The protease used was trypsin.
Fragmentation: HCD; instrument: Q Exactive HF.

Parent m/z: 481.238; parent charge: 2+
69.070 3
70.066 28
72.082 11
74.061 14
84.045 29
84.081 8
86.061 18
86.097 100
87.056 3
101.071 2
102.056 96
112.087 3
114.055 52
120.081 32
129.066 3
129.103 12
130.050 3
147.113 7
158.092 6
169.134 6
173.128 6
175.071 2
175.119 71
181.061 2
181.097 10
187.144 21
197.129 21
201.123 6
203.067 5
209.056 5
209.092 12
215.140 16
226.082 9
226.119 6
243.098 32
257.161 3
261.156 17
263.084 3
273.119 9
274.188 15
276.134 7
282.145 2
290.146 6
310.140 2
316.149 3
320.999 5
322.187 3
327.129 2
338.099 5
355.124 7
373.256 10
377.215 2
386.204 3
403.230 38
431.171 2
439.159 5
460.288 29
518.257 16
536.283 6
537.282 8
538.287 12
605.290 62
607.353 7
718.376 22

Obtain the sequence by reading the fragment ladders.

The precursor m/z of 481.238 at charge 2+ translates to a neutral mass of 960.461 Da.

For the y series, read from the C-terminus and start from water plus a proton (19.018):
y1 175.119: +156.101 = R
y2 274.188: +99.069 = V
y3 373.256: +99.068 = V
y4 460.288: +87.032 = S
y5 607.353: +147.065 = F
Subtract the last y ion from the whole peptide (MH+): 354.12 = unidentified residues

The b series is read from the N-terminus and starts from a proton (1.007):
b? 226.082: +225.075 = unidentified residues
b? 355.124: +129.042 = E

What the steps support is <225.075>EFSVVR; they leave the rest open.

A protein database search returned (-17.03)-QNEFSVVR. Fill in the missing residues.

(-17.03)-QN accounts for the 225.075 gap (calc. 225.075).
The whole peptide comes to 960.466 Da, against 960.461 measured.

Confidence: almost certain
Identified fragments: {"102.056": "immonium E", "175.119": "y1", "120.081": "immonium F", "460.288": "y4", "84.045": "a1", "274.188": "y2", "72.082": "immonium V", "373.256": "y3", "226.082": "b2", "355.124": "b3", "607.353": "y5", "158.092": "y1-NH3", "338.099": "b3-NH3", "209.056": "b2-NH3", "112.087": "immonium R-NH3", "87.056": "immonium N", "257.161": "y2-NH3", "101.071": "immonium Q", "327.129": "a3"}